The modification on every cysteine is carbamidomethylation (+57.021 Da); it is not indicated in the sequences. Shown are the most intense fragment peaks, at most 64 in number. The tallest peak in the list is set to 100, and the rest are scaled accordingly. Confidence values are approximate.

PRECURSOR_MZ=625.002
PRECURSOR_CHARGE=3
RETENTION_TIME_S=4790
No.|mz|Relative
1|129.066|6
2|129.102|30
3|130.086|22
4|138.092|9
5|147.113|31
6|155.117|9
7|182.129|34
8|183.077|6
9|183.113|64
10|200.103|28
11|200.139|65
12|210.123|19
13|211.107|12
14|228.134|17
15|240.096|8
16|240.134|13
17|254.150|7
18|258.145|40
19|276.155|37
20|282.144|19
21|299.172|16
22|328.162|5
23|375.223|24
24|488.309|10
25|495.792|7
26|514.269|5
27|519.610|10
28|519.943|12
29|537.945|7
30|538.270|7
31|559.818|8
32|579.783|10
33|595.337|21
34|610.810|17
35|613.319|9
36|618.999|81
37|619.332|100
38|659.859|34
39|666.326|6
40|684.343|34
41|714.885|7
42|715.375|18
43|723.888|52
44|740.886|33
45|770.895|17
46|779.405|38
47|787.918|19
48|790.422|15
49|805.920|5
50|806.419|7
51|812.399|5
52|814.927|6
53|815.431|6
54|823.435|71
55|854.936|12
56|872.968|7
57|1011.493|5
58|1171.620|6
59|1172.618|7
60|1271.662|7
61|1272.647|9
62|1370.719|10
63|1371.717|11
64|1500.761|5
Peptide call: QVAQQEAQRAQFLVEK (0.99)
Modifications: none; Elemental formula: C81H133N25O26; Calculated mass: 1871.9854 Da; Explained intensity: 73%; Bonds covered: 12 of 15; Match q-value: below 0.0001; From protein: Prohibitin-2 (PHB2, Q99623); Residues: 201-216; Organism: Homo sapiens; Residues the ladder does not order: R9-F12
Fragment assignments: 129.102 is y1-H2O, 130.086 is y1-NH3, 147.113 is y1, 200.103 is internal-AQ, 200.139 is a2, 210.123 is b2-H2O, 211.107 is b2-NH3, 228.134 is b2, 258.145 is y2-H2O, 276.155 is y2, 282.144 is b3-NH3, 299.172 is b3, 328.162 is internal-AQQ, 375.223 is y3, 488.309 is y4, 495.792 is y8++, 559.818 is y9++, 595.337 is y10++, 610.810 is b11-H2O++, 618.999 is prec-H2O+++, 619.332 is prec-NH3+++, 659.859 is y11++, 666.326 is b6-H2O, 714.885 is y12-H2O++, 715.375 is y12-NH3++, 723.888 is y12++, 740.886 is b13-H2O++, 779.405 is y13-NH3++, 787.918 is y13++, 790.422 is b14-H2O++, 814.927 is y14-NH3++, 815.431 is y14-NH3++ M+1, 823.435 is y14++, 854.936 is b15-H2O++, 872.968 is y15++

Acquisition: The study's record names Homo sapiens and Mus musculus. Cleaved with trypsin. Note that the instrument was Q Exactive.